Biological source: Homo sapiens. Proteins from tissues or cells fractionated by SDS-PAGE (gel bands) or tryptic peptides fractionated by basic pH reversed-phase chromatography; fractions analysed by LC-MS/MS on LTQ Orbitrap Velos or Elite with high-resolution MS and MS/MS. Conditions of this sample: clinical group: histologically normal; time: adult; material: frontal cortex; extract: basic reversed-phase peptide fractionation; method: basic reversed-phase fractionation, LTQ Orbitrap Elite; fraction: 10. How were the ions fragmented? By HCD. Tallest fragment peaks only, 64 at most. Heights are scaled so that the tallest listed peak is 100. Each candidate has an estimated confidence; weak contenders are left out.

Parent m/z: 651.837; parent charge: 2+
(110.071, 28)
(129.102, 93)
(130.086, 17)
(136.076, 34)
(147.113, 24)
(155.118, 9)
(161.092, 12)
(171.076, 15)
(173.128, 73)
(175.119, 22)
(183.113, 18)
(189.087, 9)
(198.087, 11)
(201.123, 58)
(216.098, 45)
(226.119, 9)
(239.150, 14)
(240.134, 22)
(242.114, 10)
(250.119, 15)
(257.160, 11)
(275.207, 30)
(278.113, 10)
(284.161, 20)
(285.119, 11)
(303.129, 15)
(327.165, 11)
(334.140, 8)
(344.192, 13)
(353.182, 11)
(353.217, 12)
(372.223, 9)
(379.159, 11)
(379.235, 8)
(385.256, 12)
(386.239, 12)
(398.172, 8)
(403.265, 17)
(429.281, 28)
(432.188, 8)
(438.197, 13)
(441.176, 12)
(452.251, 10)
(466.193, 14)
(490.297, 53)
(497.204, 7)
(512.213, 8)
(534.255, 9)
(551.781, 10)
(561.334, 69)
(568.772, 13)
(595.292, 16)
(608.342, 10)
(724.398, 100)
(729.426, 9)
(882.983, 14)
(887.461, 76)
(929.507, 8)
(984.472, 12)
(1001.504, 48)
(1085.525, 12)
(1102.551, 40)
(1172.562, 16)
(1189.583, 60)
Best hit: ISTNYYASQKK (99%)
Mods: none | Monoisotopic mass: 1301.6616 Da | Matched intensity: 79% | Cleavages seen: 10 of 10 | From protein: Endoplasmin (HSP90B1, P14625) | Residues: 673-683 | Organism: Homo sapiens | Precursor neutral mass: 1301.659 Da
Fragment ions: 129.10 (y(1)-H2O+); 130.09 (y(1)-NH3+); 136.08 (imm(Y)); 147.11 (y(1)+); 161.09 (int ST-CO); 171.08 (int ST-H2O); 173.13 (a(2)+); 183.11 (b(2)-H2O+); 189.09 (int ST); 198.09 (int TN-H2O); 201.12 (b(2)+); 216.10 (int TN); 250.12 (int NY-CO); 257.16 (int QK); 275.21 (y(2)+); 278.11 (int NY); 284.16 (b(3)-H2O+); 285.12 (int STN-H2O); 303.13 (int STN); 344.19 (int SQK); 379.16 (int TNY); 385.26 (y(3)-H2O+); 386.24 (y(3)-NH3+); 398.17 (int YYA); 403.27 (y(3)+); 441.18 (int NYY); 466.19 (int STNY); 490.30 (y(4)+); 512.21 (int NYYA); 551.78 (y(9)++); 561.33 (y(5)+); 595.29 (y(10)++); 724.40 (y(6)+); 887.46 (y(7)+); 984.47 (y(8)-NH3+); 1001.50 (y(8)+); 1085.53 (y(9)-NH3+); 1102.55 (y(9)+); 1172.56 (y(10)-NH3+); 1189.58 (y(10)+)